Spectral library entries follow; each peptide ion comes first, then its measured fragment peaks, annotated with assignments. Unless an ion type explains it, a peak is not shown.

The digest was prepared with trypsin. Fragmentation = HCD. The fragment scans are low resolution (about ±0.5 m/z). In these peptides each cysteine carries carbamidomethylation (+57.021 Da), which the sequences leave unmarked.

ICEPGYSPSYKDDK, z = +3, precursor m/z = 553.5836
1) 135.99;910 <immonium Y>
2) 147.02;188 <y1>
3) 246.08;258 <a2>
4) 262.12;807 <y2>
5) 274.07;367 <b2>
6) 377.12;326 <y3>
7) 403.09;187 <b3>
8) 505.21;285 <y4>
9) 668.27;277 <y5>
10) 755.28;270 <y6>
11) 852.39;1000 <y7>
12) 853.41;413 <y7 isotope>
13) 939.44;608 <y8>
14) 940.38;196 <y8 isotope>
15) 1159.43;304 <y10>
16) 1160.50;208 <y10 isotope>
17) 1256.55;275 <y11>
18) 1257.53;267 <y11 isotope>
Assignment confidence: 99%